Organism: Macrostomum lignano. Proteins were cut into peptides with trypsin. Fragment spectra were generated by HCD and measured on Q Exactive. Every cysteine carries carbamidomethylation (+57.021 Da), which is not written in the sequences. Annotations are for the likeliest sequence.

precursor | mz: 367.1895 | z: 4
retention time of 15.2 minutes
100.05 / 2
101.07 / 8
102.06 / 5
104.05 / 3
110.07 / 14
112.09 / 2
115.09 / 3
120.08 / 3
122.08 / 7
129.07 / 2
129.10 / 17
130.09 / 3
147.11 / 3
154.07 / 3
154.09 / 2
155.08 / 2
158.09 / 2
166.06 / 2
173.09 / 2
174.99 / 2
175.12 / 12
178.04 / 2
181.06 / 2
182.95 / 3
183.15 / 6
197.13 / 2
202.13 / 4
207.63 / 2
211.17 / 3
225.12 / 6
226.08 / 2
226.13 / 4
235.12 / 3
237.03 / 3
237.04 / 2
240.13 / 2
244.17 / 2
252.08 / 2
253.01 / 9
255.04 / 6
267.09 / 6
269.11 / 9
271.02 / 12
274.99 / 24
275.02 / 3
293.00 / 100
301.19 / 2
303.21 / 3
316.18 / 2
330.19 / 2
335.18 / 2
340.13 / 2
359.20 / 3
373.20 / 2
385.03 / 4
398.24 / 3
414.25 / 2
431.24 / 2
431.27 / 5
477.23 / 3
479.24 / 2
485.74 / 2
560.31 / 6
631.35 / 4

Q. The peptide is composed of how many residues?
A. Length: 12 residues.

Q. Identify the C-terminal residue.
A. Residue: arginine (R).

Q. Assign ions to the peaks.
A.
175.12  y1 +R
303.21  y2 +K
431.27  y3 +Q
560.31  y4 +E
631.35  y5 +A
316.18  y5^2
373.20  y6^2 +N
269.11  b2 +MH
479.24  b4 +PI
158.09  y1-17
414.25  y3-17
207.63  y3-17^2
485.74  y8-17^2
101.07  immonium Q
102.06  immonium E
104.05  immonium M
110.07  immonium H
112.09  immonium R-17

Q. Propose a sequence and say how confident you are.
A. MHPIQNNAEQKR (0.99)

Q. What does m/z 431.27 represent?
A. The signal at m/z 431.27 is annotated y3: the last 3 residues (QKR), charge 1+.

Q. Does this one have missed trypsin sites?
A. Yes: after K11 (1 in all).